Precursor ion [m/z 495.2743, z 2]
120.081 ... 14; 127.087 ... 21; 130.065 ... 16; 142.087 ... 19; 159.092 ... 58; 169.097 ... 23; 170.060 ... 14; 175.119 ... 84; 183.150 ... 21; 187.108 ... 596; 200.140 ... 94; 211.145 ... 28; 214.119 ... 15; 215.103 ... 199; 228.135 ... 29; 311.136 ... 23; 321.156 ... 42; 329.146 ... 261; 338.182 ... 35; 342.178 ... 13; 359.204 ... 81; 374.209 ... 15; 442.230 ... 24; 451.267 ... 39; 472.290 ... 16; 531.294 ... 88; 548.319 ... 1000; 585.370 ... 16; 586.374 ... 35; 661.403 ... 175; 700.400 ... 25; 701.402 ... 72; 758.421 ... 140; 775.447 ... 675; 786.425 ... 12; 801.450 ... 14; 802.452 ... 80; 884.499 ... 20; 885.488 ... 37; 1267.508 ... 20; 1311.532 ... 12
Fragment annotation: 175.119 y1; 338.182 y2; 451.267 y3; 548.319 y4; 661.403 y5; 775.447 y6; 215.103 b2; 329.146 b3; 442.230 b4; 321.156 y2-NH3; 531.294 y4-NH3; 758.421 y6-NH3; 311.136 b3-H2O; 187.108 a2; 183.150 internal LP-CO; 200.140 internal NL-CO; 211.145 internal LP; 214.119 internal VN; 228.135 internal NL; 374.209 internal PLY
Possible sequences:
- DVNLPLYR, probability 99%
Modifications: none | Formula: C45H72N12O13 | Theoretical neutral mass: 988.5342 Da | Mass error: -0.1 ppm | Explained intensity: 85% | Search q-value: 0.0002

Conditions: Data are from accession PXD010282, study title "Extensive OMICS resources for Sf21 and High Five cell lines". Species listed for the study: Spodoptera frugiperda and Trichoplusia ni. Sample details: strain: High Five; material: cells; extract: tryptic peptides, high pH reversed-phase prefractionated; method: MaxQuant Andromeda peak list, HCD FTMS. Protease for the digest: trypsin. Charge deconvolution was applied to those fragments whose charge was readable.